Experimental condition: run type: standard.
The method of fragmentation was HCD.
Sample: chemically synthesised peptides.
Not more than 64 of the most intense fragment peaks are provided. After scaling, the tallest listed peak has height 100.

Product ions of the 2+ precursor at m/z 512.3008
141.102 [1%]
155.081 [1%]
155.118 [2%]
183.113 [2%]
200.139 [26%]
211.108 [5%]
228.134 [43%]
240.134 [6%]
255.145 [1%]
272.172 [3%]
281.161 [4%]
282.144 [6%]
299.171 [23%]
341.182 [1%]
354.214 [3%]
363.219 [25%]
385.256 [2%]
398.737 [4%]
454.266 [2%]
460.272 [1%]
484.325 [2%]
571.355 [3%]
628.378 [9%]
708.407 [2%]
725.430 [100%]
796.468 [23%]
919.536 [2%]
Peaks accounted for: y7 (725.430), b2 (228.134), a2 (200.139), y7++ (363.219), y8 (796.468), b3 (299.171), y6 (628.378), b3-NH3 (282.144), b2-NH3 (211.108), y8++ (398.737), b3-H2O (281.161), y5 (571.355), y2 (272.172), y7-H2O++ (354.214), y3 (385.256), y4 (484.325), internal PGSVL (454.266), y7-NH3 (708.407), internal PGSV (341.182), y2-NH3 (255.145), internal PG (155.081)
Candidate: NLAPGSVLPR (99%)
Chemical formula: C45H78N14O13 | Calculated mass: 1022.5873 Da | Intensity explained: 95% | Bond coverage: 7 of 9 | Measured neutral mass: 1022.587 Da